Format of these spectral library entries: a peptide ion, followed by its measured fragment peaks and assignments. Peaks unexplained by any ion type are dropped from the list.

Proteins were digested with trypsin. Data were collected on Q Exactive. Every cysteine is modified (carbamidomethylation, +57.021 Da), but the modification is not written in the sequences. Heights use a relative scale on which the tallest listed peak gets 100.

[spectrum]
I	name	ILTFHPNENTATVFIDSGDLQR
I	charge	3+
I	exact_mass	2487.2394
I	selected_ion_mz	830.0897
| Ion m/z | intensity | Annotation |
| ---: | ---: | ---: |
| 101.072 | 2 | Q immonium |
| 102.056 | 2 | E immonium |
| 110.072 | 16 | H immonium |
| 120.081 | 100 | F immonium |
| 145.097 | 3 | int. TA-CO |
| 173.092 | 4 | int. TA |
| 173.129 | 9 | int. TV-CO |
| 175.120 | 34 | y1 |
| 199.181 | 24 | a2 |
| 201.124 | 9 | int. TV |
| 216.099 | 3 | int. NT |
| 221.129 | 5 | int. TF-CO |
| 227.177 | 14 | b2 |
| 229.119 | 4 | int. ID |
| 233.166 | 38 | int. FI-CO |
| 244.094 | 2 | int. NE |
| 249.124 | 4 | int. TF |
| 261.160 | 8 | int. FI |
| 286.150 | 4 | y2-NH3 |
| 303.177 | 3 | y2 |
| 310.213 | 3 | b3-H2O |
| 386.184 | 4 | int. TFH |
| 399.233 | 3 | y3-NH3 |
| 416.263 | 28 | y3 |
| 499.265 | 3 | int. LTFH |
| 584.285 | 6 | b10++ |
| 588.309 | 12 | y5 |
| 675.344 | 57 | y6 |
| 790.372 | 62 | y7 |
| 903.456 | 34 | y8 |
| 1050.524 | 68 | y9 |
| 1066.530 | 6 | b9 |
| 1149.579 | 11 | y10 |
| 1150.561 | 7 | b10-NH3 |
| 1321.646 | 29 | b12-H2O |
| 1321.670 | 7 | y12 |
Estimated confidence: confident, 99%

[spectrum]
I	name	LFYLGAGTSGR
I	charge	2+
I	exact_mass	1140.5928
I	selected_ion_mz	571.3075
| Ion m/z | intensity | Annotation |
| ---: | ---: | ---: |
| 101.070 | 6 | int. GA-CO |
| 112.088 | 2 | R-NH3 immonium |
| 120.081 | 100 | F immonium |
| 129.066 | 6 | int. GA |
| 136.076 | 99 | Y immonium |
| 143.118 | 6 | int. LG-CO |
| 171.113 | 5 | int. LG |
| 175.120 | 16 | y1 |
| 215.115 | 3 | y2-NH3 |
| 232.139 | 3 | y2 |
| 233.166 | 47 | a2 |
| 242.150 | 2 | int. LGA |
| 249.160 | 15 | int. YL-CO |
| 261.160 | 38 | b2 |
| 277.155 | 5 | int. YL |
| 302.146 | 3 | y3-NH3 |
| 424.224 | 4 | b3 |
| 460.216 | 2 | y5-NH3 |
| 477.245 | 11 | y5 |
| 548.281 | 5 | y6 |
| 588.276 | 3 | y7-NH3 |
| 605.302 | 60 | y7 |
| 718.386 | 40 | y8 |
| 881.448 | 34 | y9 |
| 1028.518 | 3 | y10 |
Estimated confidence: confident, 99%

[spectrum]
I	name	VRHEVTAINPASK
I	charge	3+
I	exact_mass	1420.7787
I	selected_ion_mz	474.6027
| Ion m/z | intensity | Annotation |
| ---: | ---: | ---: |
| 102.055 | 24 | E immonium |
| 110.072 | 13 | H immonium |
| 129.103 | 44 | y1-H2O |
| 130.087 | 21 | y1-NH3 |
| 141.103 | 10 | int. PA-CO |
| 145.098 | 7 | int. TA-CO |
| 147.113 | 41 | y1 |
| 157.135 | 10 | int. AI-CO |
| 169.098 | 6 | int. PA |
| 173.093 | 5 | int. TA |
| 185.129 | 12 | int. AI |
| 212.104 | 9 | int. NP |
| 216.135 | 9 | y2-H2O |
| 228.135 | 8 | int. IN |
| 234.145 | 23 | y2 |
| 239.152 | 16 | b2-NH3 |
| 256.130 | 11 | int. PAS |
| 256.178 | 14 | b2 |
| 283.142 | 5 | int. NPA |
| 305.184 | 8 | y3 |
| 384.227 | 4 | y4-H2O |
| 393.236 | 35 | b3 |
| 402.235 | 57 | y4 |
| 494.286 | 27 | a4 |
| 499.253 | 5 | y5-NH3 |
| 516.282 | 19 | y5 |
| 522.280 | 100 | b4 |
| 593.354 | 40 | a5 |
| 621.353 | 26 | b5 |
| 629.371 | 5 | y6 |
| 700.406 | 9 | y7 |
| 704.393 | 49 | b6-H2O |
| 722.398 | 16 | b6 |
| 765.438 | 6 | a7 |
| 775.429 | 15 | b7-H2O |
| 793.435 | 38 | b7 |
| 801.448 | 11 | y8 |
Estimated confidence: confident, 99%

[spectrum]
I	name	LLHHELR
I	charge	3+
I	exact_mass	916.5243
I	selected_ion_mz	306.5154
| Ion m/z | intensity | Annotation |
| ---: | ---: | ---: |
| 112.087 | 2 | R-NH3 immonium |
| 158.092 | 5 | y1-NH3 |
| 175.119 | 18 | y1 |
| 199.181 | 6 | a2 |
| 239.114 | 4 | int. HE-CO |
| 247.131 | 1 | int. HH-CO |
| 249.098 | 3 | int. HE-H2O |
| 251.150 | 18 | b4++ |
| 267.109 | 12 | int. HE |
| 275.126 | 6 | int. HH |
| 288.203 | 29 | y2 |
| 362.182 | 2 | int. HEL-H2O |
| 380.194 | 2 | int. HEL |
| 399.238 | 1 | y3-H2O |
| 417.246 | 18 | y3 |
| 537.279 | 5 | y4-NH3 |
| 554.305 | 100 | y4 |
| 691.358 | 42 | y5 |
Estimated confidence: confident, 99%

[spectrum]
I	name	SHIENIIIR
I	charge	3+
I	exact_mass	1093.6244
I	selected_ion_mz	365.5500
| Ion m/z | intensity | Annotation |
| ---: | ---: | ---: |
| 110.071 | 18 | H immonium |
| 158.093 | 7 | y1-NH3 |
| 175.119 | 74 | y1 |
| 197.103 | 6 | a2 |
| 225.099 | 100 | b2 |
| 271.177 | 9 | y2-NH3 |
| 288.204 | 95 | y2 |
| 338.182 | 40 | b3 |
| 401.290 | 71 | y3 |
| 467.228 | 8 | b4 |
| 563.259 | 11 | b5-H2O |
| 581.266 | 12 | b5 |
Estimated confidence: confident, 99%

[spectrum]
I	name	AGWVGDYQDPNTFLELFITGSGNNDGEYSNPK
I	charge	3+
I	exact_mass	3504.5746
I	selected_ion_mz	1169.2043
| Ion m/z | intensity | Annotation |
| ---: | ---: | ---: |
| 120.082 | 100 | F immonium |
| 129.103 | 9 | y1-H2O |
| 136.076 | 17 | Y immonium |
| 147.113 | 12 | y1 |
| 159.092 | 64 | W immonium |
| 212.103 | 12 | int. PN |
| 215.139 | 12 | int. IT |
| 226.155 | 9 | y2-H2O |
| 233.166 | 21 | int. FL-CO |
| 243.134 | 19 | int. LE |
| 244.166 | 58 | y2 |
| 261.160 | 18 | int. FL |
| 292.131 | 4 | int. YQ |
| 295.141 | 9 | int. PNT-H2O |
| 313.151 | 11 | int. PNT |
| 315.146 | 49 | b3 |
| 341.184 | 4 | y3-NH3 |
| 358.210 | 15 | y3 |
| 386.220 | 9 | a4 |
| 407.154 | 3 | int. DYQ |
| 414.213 | 17 | b4 |
| 445.242 | 20 | y4 |
| 471.237 | 4 | b5 |
| 568.253 | 3 | b6-H2O |
| 586.259 | 4 | b6 |
| 608.303 | 28 | y5 |
| 702.349 | 14 | int. PNTFLE |
| 737.341 | 4 | y6 |
| 749.329 | 8 | b7 |
| 794.365 | 32 | y7 |
| 877.383 | 9 | b8 |
| 974.410 | 4 | b9-H2O |
| 992.404 | 20 | b9 |
| 1023.442 | 4 | y9 |
| 1137.477 | 4 | y10 |
| 1194.506 | 20 | y11 |
| 1281.534 | 5 | y12 |
| 1286.550 | 6 | b12-H2O |
| 1304.544 | 24 | b12 |
| 1321.535 | 5 | y13-NH3 |
| 1338.558 | 28 | y13 |
| 1422.581 | 4 | y14-NH3 |
| 1433.609 | 14 | b13-H2O |
| 1439.603 | 36 | y14 |
| 1451.641 | 5 | b13 |
| 1552.674 | 5 | y15 |
Estimated confidence: confident, 99%